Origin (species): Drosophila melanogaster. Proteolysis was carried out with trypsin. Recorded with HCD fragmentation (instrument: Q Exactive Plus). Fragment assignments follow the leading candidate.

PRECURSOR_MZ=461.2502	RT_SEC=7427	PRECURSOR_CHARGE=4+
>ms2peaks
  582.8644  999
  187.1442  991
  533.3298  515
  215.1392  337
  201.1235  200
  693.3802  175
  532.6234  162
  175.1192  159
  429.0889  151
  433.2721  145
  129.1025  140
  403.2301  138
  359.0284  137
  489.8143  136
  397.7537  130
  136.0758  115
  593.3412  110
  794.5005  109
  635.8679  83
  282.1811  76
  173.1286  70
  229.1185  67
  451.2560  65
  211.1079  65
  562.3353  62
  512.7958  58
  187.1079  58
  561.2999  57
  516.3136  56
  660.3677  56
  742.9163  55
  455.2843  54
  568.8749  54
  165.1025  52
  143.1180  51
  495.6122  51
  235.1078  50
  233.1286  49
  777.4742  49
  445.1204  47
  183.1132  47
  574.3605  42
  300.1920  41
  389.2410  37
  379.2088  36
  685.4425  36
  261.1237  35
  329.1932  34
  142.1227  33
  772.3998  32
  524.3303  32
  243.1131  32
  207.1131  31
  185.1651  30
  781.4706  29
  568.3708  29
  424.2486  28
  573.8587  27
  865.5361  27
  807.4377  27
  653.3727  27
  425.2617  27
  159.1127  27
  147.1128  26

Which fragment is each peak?
y1+ at 175.1192 | a2+ at 201.1235 | b2-H2O+ at 211.1079 | b2+ at 229.1185 | y10+++ at 424.2486 | y3+ at 425.2617 | y7++ at 455.2843 | y12+++ at 495.6122 | y8++ at 512.7958 | y4+ at 524.3303 | y9++ at 562.3353 | y10++ at 635.8679 | y5+ at 653.3727 | y11++ at 693.3802 | y12++ at 742.9163 | y6+ at 781.4706 | y13++ at 807.4377

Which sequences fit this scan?
1) (+42.01)-SVEVDFVDKKEVHLR (prob. 0.99)

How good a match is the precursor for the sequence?
The calculated m/z equals 461.2494; accordingly, the error equals +1.8 ppm.